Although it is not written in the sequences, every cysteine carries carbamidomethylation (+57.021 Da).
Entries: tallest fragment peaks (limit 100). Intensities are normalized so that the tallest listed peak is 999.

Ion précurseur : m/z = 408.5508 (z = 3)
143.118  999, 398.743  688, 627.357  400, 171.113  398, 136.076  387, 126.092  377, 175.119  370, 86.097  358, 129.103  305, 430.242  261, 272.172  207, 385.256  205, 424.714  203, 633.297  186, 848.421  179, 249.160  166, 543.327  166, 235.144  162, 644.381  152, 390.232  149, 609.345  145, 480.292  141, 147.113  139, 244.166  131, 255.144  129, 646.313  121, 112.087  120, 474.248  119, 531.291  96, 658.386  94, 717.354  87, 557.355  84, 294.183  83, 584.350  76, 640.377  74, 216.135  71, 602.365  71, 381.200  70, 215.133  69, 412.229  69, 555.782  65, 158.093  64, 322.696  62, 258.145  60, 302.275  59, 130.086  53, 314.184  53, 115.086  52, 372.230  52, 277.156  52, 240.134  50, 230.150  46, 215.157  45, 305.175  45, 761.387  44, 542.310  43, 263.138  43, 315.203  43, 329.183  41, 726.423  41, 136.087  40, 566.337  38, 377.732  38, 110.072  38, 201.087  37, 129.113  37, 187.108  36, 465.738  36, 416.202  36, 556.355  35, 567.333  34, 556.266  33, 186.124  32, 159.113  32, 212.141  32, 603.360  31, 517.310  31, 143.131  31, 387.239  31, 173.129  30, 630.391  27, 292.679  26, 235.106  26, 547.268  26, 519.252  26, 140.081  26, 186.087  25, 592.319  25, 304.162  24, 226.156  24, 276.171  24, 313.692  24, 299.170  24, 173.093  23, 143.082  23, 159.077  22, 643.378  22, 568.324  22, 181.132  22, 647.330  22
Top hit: IYVSKNENTR
Estimated probability: 0.99
Modified residues: none
Formula: C52H86N16O18
Monoisotopic mass: 1222.6306 Da
Precursor mass error: -0.0 ppm
Matched intensity: 25%
Cleavages seen: 8 of 9
Organism: Ectocarpus siliculosus
Fragment annotation:
immonium L/I	86.097
immonium R-NH3	112.087
immonium R	129.113
immonium Y	136.076
y1-NH3	158.093
y1	175.119
a2	249.160
y2	276.171
b2	277.156
internal VSK	315.203
y6(2+)	381.200
y7-NH3(2+)	416.202
y7(2+)	424.714
b8-H2O(2+)	465.738
y8(2+)	474.248
y4	519.252
y9-NH3(2+)	547.268
y9(2+)	555.782
y5	633.297
y6	761.387
y7	848.421

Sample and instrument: Biological source: Ectocarpus siliculosus. Sample details: strain: Ec32; material: histones from isolated nuclei; extract: acid-extracted histones, SDS-PAGE gel band, protease digest. Proteins were digested with trypsin. Fragmentation by HCD; spectra measured on Q Exactive HF-X.